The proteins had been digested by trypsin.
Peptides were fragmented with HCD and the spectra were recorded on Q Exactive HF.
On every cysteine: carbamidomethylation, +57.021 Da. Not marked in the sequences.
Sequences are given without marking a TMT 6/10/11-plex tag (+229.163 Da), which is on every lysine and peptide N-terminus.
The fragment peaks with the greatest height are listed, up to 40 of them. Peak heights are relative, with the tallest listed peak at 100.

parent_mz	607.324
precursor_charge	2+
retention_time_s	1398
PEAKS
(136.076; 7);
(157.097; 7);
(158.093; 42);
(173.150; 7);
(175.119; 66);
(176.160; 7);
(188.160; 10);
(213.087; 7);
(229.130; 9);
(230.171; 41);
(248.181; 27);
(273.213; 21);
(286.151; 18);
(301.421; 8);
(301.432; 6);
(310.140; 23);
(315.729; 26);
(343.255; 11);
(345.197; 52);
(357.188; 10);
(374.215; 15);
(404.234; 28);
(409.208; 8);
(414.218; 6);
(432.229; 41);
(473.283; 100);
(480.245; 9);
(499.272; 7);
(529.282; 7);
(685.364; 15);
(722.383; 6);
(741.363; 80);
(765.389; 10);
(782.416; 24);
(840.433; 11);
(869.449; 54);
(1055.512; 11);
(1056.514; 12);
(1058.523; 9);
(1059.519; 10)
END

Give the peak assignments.
158.093 [y1-17], 175.119 [y1], 213.087 [internal PD], 229.130 [y2-17], 230.171 [whole tag], 286.151 [y3-17], 310.140 [internal PPD], 345.197 [b1], 357.188 [y4-17], 374.215 [y4], 404.234 [a2], 409.208 [internal PPDV], 414.218 [b2-18], 432.229 [b2], 473.283 [y5], 480.245 [internal PPDVA], 529.282 [b3], 685.364 [y7], 741.363 [b5], 765.389 [y8-17], 782.416 [y8], 840.433 [b6], 869.449 [y9]

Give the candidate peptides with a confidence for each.
DSPPDVAGAR
Match probability: 0.99
Alternative assignments: none in contention

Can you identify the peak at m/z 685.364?
The signal at m/z 685.364 is annotated y7: the last 7 residues (PDVAGAR), charge 1+.

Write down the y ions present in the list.
y1, y4, y5, y7, y8 and y9.

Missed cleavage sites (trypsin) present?
Zero missed sites.